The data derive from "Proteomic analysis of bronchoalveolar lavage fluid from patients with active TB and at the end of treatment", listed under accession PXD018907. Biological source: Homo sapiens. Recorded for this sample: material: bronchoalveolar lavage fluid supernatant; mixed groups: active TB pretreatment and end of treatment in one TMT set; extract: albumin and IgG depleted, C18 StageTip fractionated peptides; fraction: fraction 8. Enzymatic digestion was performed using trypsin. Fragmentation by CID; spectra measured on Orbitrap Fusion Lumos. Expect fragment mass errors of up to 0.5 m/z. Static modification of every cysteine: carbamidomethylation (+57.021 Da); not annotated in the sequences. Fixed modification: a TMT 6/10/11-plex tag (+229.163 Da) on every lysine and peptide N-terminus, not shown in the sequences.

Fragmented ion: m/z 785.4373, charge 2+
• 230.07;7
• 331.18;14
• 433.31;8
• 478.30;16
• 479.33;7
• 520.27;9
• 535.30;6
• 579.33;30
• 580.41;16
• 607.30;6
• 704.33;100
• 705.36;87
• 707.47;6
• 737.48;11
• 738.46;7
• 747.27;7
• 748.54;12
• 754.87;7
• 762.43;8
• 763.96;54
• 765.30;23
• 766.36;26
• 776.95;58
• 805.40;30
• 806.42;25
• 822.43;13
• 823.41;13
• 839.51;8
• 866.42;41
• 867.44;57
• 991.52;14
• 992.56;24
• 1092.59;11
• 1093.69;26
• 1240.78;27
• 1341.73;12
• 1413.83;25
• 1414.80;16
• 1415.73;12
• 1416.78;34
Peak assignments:
  433.31 y2
  520.27 y3
  607.30 y4
  704.33 y5
  805.40 y6
  991.52 y7
  1092.59 y8
  331.18 b1
  478.30 b2
  579.33 b3
  765.30 b4
  866.42 b5
  747.27 b4-H2O
  737.48 a4
Leading candidate: TFTWTPSSGK
Est. probability: 99%
Mods: only the fixed ones
Precursor mass error: -0.2 ppm
Bond coverage: 8 of 9
Observed mass: 1568.860 Da
Cleavage: one end was not made by the enzyme
Residues the ladder does not order: G9-K10